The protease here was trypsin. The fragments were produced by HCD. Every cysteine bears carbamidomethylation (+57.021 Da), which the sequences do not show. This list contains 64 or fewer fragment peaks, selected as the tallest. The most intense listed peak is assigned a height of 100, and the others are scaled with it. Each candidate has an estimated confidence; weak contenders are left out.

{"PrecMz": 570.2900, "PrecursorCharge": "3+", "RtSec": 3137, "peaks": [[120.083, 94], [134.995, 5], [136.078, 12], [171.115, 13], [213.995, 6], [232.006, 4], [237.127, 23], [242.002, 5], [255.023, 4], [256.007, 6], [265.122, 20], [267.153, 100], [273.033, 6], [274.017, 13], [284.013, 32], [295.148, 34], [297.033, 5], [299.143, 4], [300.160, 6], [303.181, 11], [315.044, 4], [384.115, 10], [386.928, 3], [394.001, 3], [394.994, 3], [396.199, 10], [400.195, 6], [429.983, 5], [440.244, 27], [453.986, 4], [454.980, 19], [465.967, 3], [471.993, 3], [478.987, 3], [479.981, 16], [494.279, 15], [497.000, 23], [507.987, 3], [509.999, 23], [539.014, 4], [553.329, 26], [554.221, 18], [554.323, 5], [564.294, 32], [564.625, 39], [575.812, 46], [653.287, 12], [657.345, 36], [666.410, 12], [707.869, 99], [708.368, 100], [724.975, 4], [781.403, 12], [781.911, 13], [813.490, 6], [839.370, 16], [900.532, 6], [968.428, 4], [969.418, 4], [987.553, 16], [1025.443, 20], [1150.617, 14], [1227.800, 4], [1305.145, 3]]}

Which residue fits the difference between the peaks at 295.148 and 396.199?
gap=101.051; residue=threonine (T); residue mass=101.048

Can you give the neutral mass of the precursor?
1707.848 Da; that is (m/z − 1.00728) times 3.

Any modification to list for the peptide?
Negative.

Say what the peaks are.
303.18 y2, 440.24 y3, 553.33 y4, 666.41 y5, 813.49 y6, 987.55 y8, 494.28 y8^2+, 1150.62 y9, 575.81 y9^2+, 657.35 y10^2+, 707.87 y11^2+, 781.40 y12^2+, 295.15 b2, 396.20 b3, 267.15 a2, 564.29 precursor-18^3+, 564.63 precursor-17^3+, 237.13 TY-28 internal, 265.12 TY internal, 120.08 F immonium, 136.08 Y immonium, 708.37 y11^2+ isotope, 781.91 y12^2+ isotope

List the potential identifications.
FFTYYSSFIIHQR
Assignment confidence: secure

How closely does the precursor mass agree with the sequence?
Against the calculated m/z of 570.2876, the error is +4.2 ppm.

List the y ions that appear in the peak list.
y2, y3, y4, y5, y6, y8, y9, y10, y11 and y12.